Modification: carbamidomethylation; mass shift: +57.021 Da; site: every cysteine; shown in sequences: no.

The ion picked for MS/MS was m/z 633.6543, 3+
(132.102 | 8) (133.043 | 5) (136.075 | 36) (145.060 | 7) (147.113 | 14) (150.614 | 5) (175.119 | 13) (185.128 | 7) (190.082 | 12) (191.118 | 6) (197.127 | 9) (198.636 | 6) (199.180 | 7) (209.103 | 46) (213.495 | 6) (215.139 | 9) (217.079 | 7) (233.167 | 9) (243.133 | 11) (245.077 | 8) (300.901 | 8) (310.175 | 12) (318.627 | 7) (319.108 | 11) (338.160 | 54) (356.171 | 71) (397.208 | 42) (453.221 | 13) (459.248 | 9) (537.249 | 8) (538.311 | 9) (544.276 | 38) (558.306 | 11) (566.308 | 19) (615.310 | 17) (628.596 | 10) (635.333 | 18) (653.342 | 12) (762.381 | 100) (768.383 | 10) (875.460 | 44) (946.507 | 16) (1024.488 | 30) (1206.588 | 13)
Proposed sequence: HAFPLSN(deam)GQALFAFSYK
Certainty: moderate, 80%
Competing matches: HAFPLSNGQ(deam)ALFAFSYK (very weak, 15%)
Localization is not certain.
Protein match: Phosphatidylinositol-3-phosphate phosphatase MTMR1 (MTMR1, Q13613); Residues: 203-219
Peak identities (best match): 136.08 (imm Y), 147.11 (y1), 185.13 (AL internal), 209.10 (b2), 310.18 (y2), 338.16 (b3-18), 356.17 (b3), 397.21 (y3), 453.22 (b4), 538.31 (a5), 544.28 (y4), 566.31 (b5), 615.31 (y5), 635.33 (b6-18), 653.34 (b6), 762.38 (y6), 875.46 (y7), 946.51 (y8), 1024.49 (b10)

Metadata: This sample is of Homo sapiens origin. Sample details: material: cultured cells; fraction: HILIC fraction 12. Protease used: trypsin. Which fragmentation method? HCD.